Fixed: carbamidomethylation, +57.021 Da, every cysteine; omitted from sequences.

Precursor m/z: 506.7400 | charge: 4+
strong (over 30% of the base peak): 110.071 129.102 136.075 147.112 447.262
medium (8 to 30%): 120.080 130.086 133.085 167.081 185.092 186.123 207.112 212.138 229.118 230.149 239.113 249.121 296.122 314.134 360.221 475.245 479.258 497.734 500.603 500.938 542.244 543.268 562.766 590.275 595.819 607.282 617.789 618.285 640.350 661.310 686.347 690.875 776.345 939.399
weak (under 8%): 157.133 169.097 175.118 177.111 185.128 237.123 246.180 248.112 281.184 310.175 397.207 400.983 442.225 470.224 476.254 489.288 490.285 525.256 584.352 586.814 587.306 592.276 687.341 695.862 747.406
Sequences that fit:
* TKPSELDQ[Deamidated]GKYDADDNVK (highly likely, 95%)
Modifications: deamidation on Q8; Monoisotopic mass: 2022.9382 Da; Mass error: -3.6 ppm; Explained intensity: 50%; Observed mass: 2022.931 Da
Interpreted peaks:
m/z 129.10: y(1)-H2O
m/z 130.09: y(1)-NH3
m/z 136.08: Imm-Y
m/z 147.11: y(1)
m/z 212.14: b(2)-H2O
m/z 230.15: b(2)
m/z 246.18: y(2)
m/z 296.12: int. PSE-H2O
m/z 310.18: b(3)-NH3
m/z 314.13: int. PSE
m/z 360.22: y(3)
m/z 397.21: b(4)-NH3
m/z 442.23: int. KPSE
m/z 470.22: b(9)-H2O(2+)
m/z 475.25: y(4)
m/z 525.26: b(5)-H2O
m/z 542.24: int. PSELD
m/z 543.27: b(5)
m/z 562.77: y(10)(2+)
m/z 590.28: y(5)
m/z 618.29: y(11)-H2O(2+)
m/z 661.31: y(6)
m/z 776.35: y(7)
m/z 939.40: y(8)

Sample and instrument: Organism: Homo sapiens. Proteolytic enzyme: trypsin. How were the ions fragmented? By HCD.